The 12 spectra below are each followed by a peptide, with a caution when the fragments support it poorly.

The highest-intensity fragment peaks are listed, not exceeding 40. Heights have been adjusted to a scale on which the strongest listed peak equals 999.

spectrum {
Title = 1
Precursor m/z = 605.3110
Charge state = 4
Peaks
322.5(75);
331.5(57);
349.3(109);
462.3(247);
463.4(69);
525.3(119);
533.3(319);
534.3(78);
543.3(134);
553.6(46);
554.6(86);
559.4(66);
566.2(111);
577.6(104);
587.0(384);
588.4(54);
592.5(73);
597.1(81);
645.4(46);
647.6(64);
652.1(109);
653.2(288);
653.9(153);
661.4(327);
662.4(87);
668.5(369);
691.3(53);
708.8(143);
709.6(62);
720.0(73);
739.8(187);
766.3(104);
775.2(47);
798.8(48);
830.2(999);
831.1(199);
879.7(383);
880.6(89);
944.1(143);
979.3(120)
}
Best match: DGILHHLTNWDIDQVQAISSR (prob. 0.99)
Mods: none
Chemical formula: C105H164N32O34
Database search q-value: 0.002
Precursor neutral mass: 2417.215 Da
Marked peaks: 349.3 [y3]; 462.3 [y4]; 463.4 [y4 M+1]; 533.3 [y5]; 534.3 [y5 M+1]; 587.0 [b15+++]; 645.4 [a6]; 652.1 [b11++]; 653.2 [b17+++]; 661.4 [y6]; 662.4 [y6 M+1]; 708.8 [b12++]; 766.3 [y13++ or b13++]; 830.2 [b14++]; 879.7 [b15++]; 979.3 [b17++]

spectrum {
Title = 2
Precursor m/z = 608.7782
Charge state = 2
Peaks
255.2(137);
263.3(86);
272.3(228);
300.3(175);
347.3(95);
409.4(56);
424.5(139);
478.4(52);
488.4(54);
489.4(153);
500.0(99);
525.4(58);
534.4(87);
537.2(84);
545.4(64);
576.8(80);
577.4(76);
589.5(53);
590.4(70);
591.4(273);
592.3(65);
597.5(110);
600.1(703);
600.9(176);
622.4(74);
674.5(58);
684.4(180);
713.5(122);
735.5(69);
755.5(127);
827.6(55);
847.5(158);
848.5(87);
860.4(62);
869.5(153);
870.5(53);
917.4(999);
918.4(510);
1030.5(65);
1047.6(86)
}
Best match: WLGGMM[+15.9949]TNYK (prob. 0.65) or WLGGM[+15.9949]MTNYK (prob. 0.35)
These differ only in where the modification sits.
Precursor neutral mass: 1215.542 Da
Marked peaks (first sequence): 272.3 [a2]; 300.3 [b2]; 424.5 [y3]; 525.4 [y4]; 545.4 [b5]; 600.1 [prec-H2O++]; 674.5 [b6-H2O]; 860.4 [y7]; 917.4 [y8]; 918.4 [y8 M+1]; 1030.5 [y9]

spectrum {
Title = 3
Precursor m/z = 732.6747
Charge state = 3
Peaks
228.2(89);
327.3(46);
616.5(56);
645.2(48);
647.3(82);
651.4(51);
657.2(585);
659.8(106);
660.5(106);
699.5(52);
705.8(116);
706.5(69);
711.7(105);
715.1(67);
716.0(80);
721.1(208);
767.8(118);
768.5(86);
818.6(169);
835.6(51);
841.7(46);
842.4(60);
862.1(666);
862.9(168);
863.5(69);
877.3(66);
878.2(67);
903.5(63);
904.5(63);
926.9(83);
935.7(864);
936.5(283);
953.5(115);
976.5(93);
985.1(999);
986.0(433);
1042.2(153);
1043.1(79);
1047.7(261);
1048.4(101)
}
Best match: LNVM[+15.9949]STSESNDKQVEENQK (prob. 0.98)
Mods: oxidation on M4
Chemical formula: C87H146N26O38S
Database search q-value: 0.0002
Precursor neutral mass: 2195.002 Da
Marked peaks: 228.2 [b2]; 327.3 [b3]; 616.5 [y10++]; 645.2 [b6-NH3]; 647.3 [y5]; 657.2 [y17+++]; 659.8 [y11++]; 767.8 [y13++]; 818.6 [y14++]; 862.1 [y15++]; 878.2 [b8]; 904.5 [b16++]; 935.7 [y16++]; 985.1 [y17++]; 1042.2 [y18++]

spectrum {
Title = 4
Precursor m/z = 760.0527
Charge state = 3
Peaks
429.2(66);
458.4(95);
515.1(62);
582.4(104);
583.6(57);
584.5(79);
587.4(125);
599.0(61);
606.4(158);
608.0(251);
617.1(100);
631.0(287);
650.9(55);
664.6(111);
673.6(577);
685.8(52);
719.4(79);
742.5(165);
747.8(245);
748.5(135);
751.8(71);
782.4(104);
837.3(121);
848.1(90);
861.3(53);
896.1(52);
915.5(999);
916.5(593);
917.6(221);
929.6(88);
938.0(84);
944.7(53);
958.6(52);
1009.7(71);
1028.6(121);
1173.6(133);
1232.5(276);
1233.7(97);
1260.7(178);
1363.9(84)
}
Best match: QGDAVIYTIDSSLPVINETDK (prob. 0.90)
Mods: none
Chemical formula: C99H160N24O37
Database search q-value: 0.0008
Precursor neutral mass: 2277.136 Da
Marked peaks: 458.4 [y8++]; 515.1 [y9++]; 582.4 [b11++]; 584.5 [b6]; 606.4 [y5]; 617.1 [b12-H2O++]; 673.6 [b13-H2O++]; 719.4 [y6]; 837.3 [b16++]; 848.1 [y15++]; 915.5 [y8]; 916.5 [y8 M+1]; 958.6 [b18++]; 1028.6 [y9]; 1232.5 [b12-H2O]; 1233.7 [b12-H2O M+1]; 1363.9 [b13]

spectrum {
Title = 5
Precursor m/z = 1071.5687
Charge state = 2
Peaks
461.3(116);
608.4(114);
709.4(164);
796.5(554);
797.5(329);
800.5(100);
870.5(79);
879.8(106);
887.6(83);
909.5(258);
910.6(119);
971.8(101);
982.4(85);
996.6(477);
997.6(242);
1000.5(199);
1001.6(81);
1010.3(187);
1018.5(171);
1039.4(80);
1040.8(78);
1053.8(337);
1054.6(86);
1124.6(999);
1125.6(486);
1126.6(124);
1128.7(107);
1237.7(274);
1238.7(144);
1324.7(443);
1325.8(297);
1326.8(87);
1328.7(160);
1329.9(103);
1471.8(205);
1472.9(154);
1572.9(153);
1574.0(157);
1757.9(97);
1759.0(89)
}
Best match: LSAIGQTFSLGASISTFASQR (prob. 0.90)
Mods: none
Chemical formula: C94H152N26O31
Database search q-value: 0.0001
Precursor neutral mass: 2141.123 Da
Marked peaks: 461.3 [y4]; 608.4 [y5]; 709.4 [y6]; 796.5 [y7]; 797.5 [y7 M+1]; 800.5 [b8-H2O]; 870.5 [y17-H2O++]; 879.8 [y17++]; 887.6 [b9-H2O]; 909.5 [y8]; 910.6 [y8 M+1]; 971.8 [y19++]; 996.6 [y9]; 997.6 [y9 M+1]; 1000.5 [b10-H2O]; 1001.6 [b10-H2O M+1]; 1018.5 [b10]; 1124.6 [y11]; 1125.6 [y11 M+1]; 1128.7 [b12-H2O]; 1237.7 [y12]; 1238.7 [y12 M+1]; 1324.7 [y13]; 1325.8 [y13 M+1]; 1328.7 [b14-H2O]; 1471.8 [y14]; 1472.9 [y14 M+1]; 1572.9 [y15]; 1574.0 [y15 M+1]; 1757.9 [y17]; 1759.0 [y17 M+1]

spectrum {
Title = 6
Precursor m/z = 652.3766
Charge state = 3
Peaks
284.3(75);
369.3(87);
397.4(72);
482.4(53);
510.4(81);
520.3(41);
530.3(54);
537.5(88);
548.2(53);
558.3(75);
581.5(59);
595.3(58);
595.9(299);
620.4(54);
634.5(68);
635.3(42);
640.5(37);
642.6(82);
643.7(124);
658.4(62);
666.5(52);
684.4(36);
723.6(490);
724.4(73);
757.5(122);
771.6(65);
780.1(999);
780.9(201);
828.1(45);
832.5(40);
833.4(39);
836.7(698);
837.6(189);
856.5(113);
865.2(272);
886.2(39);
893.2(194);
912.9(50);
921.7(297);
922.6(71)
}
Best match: LGLLINQIATDNKIEATK (prob. 0.90)
Mods: none
Chemical formula: C86H151N23O28
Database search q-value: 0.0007
Precursor neutral mass: 1954.108 Da
Marked peaks: 284.3 [b3]; 369.3 [a4]; 397.4 [b4]; 510.4 [b5 or y9++]; 595.9 [y16+++]; 666.5 [y12++]; 723.6 [y13++]; 780.1 [y14++]; 836.7 [y15++]; 893.2 [y16++]; 921.7 [y17++]

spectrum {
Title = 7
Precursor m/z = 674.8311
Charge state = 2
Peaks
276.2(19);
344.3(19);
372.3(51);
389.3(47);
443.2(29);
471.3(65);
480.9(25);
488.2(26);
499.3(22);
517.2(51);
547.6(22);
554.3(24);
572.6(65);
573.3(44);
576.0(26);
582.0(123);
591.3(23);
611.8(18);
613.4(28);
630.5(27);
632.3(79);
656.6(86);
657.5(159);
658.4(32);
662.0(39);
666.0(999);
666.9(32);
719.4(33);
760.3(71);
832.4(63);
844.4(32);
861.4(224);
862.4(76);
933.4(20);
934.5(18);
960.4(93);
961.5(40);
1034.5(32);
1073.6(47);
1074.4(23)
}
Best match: QFIVTQDGNNGR (prob. 0.99)
Mods: none
Chemical formula: C56H89N19O20
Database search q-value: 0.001
Precursor neutral mass: 1347.648 Da
Marked peaks: 276.2 [b2]; 372.3 [b3-NH3]; 389.3 [b3]; 443.2 [y4-NH3]; 471.3 [b4-NH3]; 480.9 [y9++]; 488.2 [b4]; 499.3 [y5-H2O]; 517.2 [y5]; 632.3 [y6]; 666.0 [prec-H2O++]; 760.3 [y7]; 832.4 [b7]; 844.4 [y8-NH3]; 861.4 [y8]; 862.4 [y8 M+1]; 960.4 [y9]; 961.5 [y9 M+1]; 1073.6 [y10]; 1074.4 [y10 M+1]

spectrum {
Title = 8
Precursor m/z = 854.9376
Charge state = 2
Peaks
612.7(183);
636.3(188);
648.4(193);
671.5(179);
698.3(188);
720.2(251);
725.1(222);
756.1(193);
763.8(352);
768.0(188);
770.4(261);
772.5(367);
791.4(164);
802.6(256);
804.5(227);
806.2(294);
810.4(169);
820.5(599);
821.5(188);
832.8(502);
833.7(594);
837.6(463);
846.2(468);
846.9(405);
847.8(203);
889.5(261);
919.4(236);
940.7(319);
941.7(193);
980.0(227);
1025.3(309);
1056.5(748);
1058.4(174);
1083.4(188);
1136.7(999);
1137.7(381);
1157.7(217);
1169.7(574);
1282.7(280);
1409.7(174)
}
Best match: TPDIILHVGDYFYR (prob. 0.99)
Mods: none
Chemical formula: C81H117N19O22
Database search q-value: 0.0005
Precursor neutral mass: 1707.861 Da
Marked peaks: 648.4 [y4]; 698.3 [y11++]; 756.1 [y12++]; 768.0 [b13++]; 772.5 [b7-H2O]; 804.5 [y13++]; 820.5 [y6]; 821.5 [y6 M+1]; 846.2 [prec-H2O++]; 889.5 [b8]; 919.4 [y7]; 1056.5 [y8]; 1169.7 [y9]; 1282.7 [y10]

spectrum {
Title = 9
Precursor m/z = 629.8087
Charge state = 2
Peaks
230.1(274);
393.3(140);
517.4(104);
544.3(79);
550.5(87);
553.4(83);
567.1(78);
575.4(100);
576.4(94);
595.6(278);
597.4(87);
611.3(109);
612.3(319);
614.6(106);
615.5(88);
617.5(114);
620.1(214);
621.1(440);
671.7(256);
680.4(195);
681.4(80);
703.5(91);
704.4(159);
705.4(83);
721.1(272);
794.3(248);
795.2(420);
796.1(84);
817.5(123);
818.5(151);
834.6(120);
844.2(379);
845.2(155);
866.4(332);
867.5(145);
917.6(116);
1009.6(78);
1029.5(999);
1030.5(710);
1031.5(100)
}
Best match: TQYWYDLAAK (prob. 0.90)
Mods: none
Chemical formula: C60H83N13O17
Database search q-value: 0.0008
Precursor neutral mass: 1257.603 Da
Marked peaks: 230.1 [b2]; 393.3 [b3]; 517.4 [y5]; 621.1 [prec-H2O++]; 680.4 [y6]; 681.4 [y6 M+1]; 866.4 [y7]; 867.5 [y7 M+1]; 1029.5 [y8]; 1030.5 [y8 M+1]

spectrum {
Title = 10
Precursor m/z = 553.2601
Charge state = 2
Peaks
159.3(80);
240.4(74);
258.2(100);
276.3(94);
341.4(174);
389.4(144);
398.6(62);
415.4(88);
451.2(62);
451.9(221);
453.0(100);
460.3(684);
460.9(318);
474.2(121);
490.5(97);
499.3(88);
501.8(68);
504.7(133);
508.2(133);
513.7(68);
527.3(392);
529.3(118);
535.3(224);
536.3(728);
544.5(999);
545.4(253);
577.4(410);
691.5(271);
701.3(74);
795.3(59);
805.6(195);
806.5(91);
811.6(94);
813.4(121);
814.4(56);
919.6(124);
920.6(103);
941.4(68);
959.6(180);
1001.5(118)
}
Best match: DANNNSTLEK (prob. 0.99)
Mods: none
Chemical formula: C43H72N14O20
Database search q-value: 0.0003
Precursor neutral mass: 1104.506 Da
Marked peaks: 159.3 [a2]; 258.2 [y2-H2O]; 276.3 [y2]; 389.4 [y3]; 415.4 [b4]; 460.3 [y8++]; 490.5 [y4]; 529.3 [b5]; 544.5 [prec-H2O++]; 577.4 [y5]; 691.5 [y6]; 805.6 [y7]; 806.5 [y7 M+1]; 919.6 [y8]; 941.4 [b9-H2O]; 959.6 [b9]

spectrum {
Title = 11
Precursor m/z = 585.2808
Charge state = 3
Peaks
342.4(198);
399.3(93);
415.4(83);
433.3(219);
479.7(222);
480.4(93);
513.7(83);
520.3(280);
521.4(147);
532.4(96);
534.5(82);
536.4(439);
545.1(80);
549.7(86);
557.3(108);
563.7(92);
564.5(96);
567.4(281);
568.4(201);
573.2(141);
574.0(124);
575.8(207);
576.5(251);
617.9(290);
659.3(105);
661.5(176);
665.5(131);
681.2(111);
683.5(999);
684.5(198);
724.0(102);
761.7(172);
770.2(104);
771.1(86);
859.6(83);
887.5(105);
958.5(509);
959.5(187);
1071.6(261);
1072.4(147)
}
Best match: VDEWEIDAIYSGTQK (prob. 0.99)
Mods: none
Chemical formula: C78H116N18O28
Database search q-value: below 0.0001
Precursor neutral mass: 1752.821 Da
Marked peaks: 342.4 [y6++]; 433.3 [y4]; 479.7 [b8++]; 520.3 [y5]; 536.4 [b9++]; 617.9 [b10++]; 659.3 [b5]; 661.5 [b11++]; 683.5 [y6]; 684.5 [y6 M+1]; 887.5 [b7]; 958.5 [b8]; 959.5 [b8 M+1]; 1071.6 [b9]; 1072.4 [b9 M+1]

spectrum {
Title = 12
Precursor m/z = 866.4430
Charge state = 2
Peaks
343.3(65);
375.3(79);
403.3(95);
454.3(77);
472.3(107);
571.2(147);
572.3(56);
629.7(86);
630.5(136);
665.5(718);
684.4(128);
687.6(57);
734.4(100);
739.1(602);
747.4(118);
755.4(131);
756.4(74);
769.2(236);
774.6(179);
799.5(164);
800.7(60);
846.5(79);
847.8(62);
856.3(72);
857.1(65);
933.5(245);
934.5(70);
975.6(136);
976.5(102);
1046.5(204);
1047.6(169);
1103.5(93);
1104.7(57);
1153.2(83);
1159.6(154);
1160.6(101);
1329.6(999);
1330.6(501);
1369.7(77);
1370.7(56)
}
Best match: AIAFPEGLSVENDLEK (prob. 0.99)
Mods: none
Chemical formula: C77H122N18O27
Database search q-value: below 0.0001
Precursor neutral mass: 1730.871 Da
Marked peaks: 375.3 [a4]; 403.3 [b4]; 472.3 [a5]; 665.5 [y12++]; 739.1 [y13++]; 747.4 [y6]; 774.6 [y14++]; 799.5 [b8]; 846.5 [y7]; 933.5 [y8]; 934.5 [y8 M+1]; 1046.5 [y9]; 1047.6 [y9 M+1]; 1103.5 [y10]; 1104.7 [y10 M+1]; 1329.6 [y12]; 1330.6 [y12 M+1]

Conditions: Species listed for the study: Bathymodiolus thermophilus and Bathymodiolus azoricus. Recorded for this sample: material: gill tissue. The sample was digested using trypsin. Fragment m/z values are accurate only to about 0.5.